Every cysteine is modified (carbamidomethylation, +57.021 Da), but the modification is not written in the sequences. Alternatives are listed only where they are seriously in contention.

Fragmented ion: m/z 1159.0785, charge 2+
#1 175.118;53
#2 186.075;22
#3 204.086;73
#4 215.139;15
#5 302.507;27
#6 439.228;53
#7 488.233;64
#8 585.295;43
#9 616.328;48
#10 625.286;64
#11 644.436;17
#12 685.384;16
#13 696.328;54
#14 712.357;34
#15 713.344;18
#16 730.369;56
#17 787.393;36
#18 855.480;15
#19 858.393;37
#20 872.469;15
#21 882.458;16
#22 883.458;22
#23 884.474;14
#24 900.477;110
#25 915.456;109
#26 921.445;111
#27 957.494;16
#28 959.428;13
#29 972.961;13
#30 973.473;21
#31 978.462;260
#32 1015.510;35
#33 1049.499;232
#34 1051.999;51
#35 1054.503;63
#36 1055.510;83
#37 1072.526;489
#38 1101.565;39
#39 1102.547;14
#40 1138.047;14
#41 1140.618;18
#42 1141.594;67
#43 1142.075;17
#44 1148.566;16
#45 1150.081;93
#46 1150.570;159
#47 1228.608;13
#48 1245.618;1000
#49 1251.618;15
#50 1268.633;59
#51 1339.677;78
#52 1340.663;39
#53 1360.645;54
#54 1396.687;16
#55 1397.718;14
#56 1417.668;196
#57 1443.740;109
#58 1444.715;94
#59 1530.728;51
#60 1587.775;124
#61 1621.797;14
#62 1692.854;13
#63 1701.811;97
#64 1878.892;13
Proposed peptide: LTSADKNGLGDPVAGPGAAGEYTR
Posterior probability: 0.99
Mods: none; Theoretical neutral mass: 2316.1346 Da; Share of listed intensity explained: 85%; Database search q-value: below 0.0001; Source protein: Chitinase (A0A7M7QHC3); Location: 464-487; Taxon: Nasonia vitripennis; Measured neutral mass: 2316.142 Da
Marked peaks: [(175.118, "y1"), (215.139, "b2"), (439.228, "y3"), (488.233, "b5"), (585.295, "b12++"), (616.328, "b6"), (625.286, "y5"), (696.328, "y6"), (712.357, "b7-H2O"), (713.344, "b7-NH3"), (730.369, "b7"), (787.393, "b8"), (882.458, "b9-H2O"), (883.458, "b9-NH3"), (900.477, "b9"), (915.456, "y19++"), (921.445, "y9"), (957.494, "b10"), (972.961, "y20++"), (978.462, "y10"), (1049.499, "y11"), (1051.999, "y22++"), (1054.503, "b11-H2O"), (1055.510, "b11-NH3"), (1072.526, "b11"), (1148.566, "y12"), (1150.081, "parent-H2O++"), (1150.570, "parent-NH3++"), (1228.608, "y13-NH3"), (1245.618, "y13"), (1251.618, "b13-NH3"), (1268.633, "b13"), (1339.677, "b14"), (1360.645, "y14"), (1396.687, "b15"), (1417.668, "y15"), (1530.728, "y16"), (1587.775, "y17"), (1621.797, "b18"), (1692.854, "b19"), (1701.811, "y18"), (1878.892, "b21")]

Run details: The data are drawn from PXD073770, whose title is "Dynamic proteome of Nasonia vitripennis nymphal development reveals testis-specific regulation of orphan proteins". The sample comes from Nasonia vitripennis. Digested with trypsin. The spectra were recorded on Q Exactive HF.